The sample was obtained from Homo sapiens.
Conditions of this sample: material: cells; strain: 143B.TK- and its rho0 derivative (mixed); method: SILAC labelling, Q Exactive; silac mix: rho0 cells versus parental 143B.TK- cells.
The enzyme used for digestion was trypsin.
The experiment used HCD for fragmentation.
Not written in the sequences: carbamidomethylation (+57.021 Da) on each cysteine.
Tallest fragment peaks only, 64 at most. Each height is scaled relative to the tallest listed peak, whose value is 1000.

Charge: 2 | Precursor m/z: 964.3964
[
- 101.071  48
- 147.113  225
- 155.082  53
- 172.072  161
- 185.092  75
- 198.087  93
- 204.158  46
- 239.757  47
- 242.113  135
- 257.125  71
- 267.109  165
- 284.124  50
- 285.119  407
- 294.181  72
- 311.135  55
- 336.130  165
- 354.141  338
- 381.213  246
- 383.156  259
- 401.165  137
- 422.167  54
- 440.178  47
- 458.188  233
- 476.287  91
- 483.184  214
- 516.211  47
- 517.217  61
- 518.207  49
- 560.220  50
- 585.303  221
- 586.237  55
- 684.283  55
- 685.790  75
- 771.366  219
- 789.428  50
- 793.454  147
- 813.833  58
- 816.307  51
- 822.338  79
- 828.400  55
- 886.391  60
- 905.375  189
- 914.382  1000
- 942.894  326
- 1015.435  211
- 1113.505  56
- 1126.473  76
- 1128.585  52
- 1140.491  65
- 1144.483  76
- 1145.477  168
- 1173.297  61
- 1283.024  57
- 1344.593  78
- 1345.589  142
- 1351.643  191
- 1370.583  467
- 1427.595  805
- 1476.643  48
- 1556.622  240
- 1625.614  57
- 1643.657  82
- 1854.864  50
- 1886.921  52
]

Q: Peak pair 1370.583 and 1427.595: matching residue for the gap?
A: Here the gap is 57.012, a match for glycine (G) with its residue mass of 57.021.

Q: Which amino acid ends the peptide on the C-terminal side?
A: K = lysine.

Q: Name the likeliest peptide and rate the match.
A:
#1 (carb)-GPSSEGPEEEDGEGFSFK (confidence 99%)

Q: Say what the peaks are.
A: {"y17++": 914.382, "y13": 1427.595, "y12": 1370.583, "b3": 285.119, "b4-H2O": 354.141, "y3": 381.213, "int(PSSEG)": 458.188, "y1": 147.113, "y5": 585.303, "y7": 771.366, "b5-H2O": 483.184, "y9": 1015.435, "y17-H2O++": 905.375, "b3-H2O": 267.109, "int(PSSE)": 401.165, "b2": 198.087, "y15": 1643.657, "y15++": 822.338, "y10-H2O": 1126.473, "y10": 1144.483, "int(PS)": 185.092, "y12++": 685.790, "y2": 294.181, "a3": 257.125, "y8": 886.391, "y15-NH3++": 813.833, "int(GP)": 155.082, "int(EGP)": 284.124}

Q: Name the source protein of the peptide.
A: Matrix-remodeling-associated protein 7 (MXRA7, P84157), residues 125 to 142.

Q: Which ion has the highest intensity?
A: The ion observed at m/z 914.382 is y17++. It represents the last 17 residues (PSSEGPEEEDGEGFSFK), charge 2+.

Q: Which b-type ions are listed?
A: b2 and b3.

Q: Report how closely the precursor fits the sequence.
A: m/z (calc) = 964.3950; error = +1.4 ppm.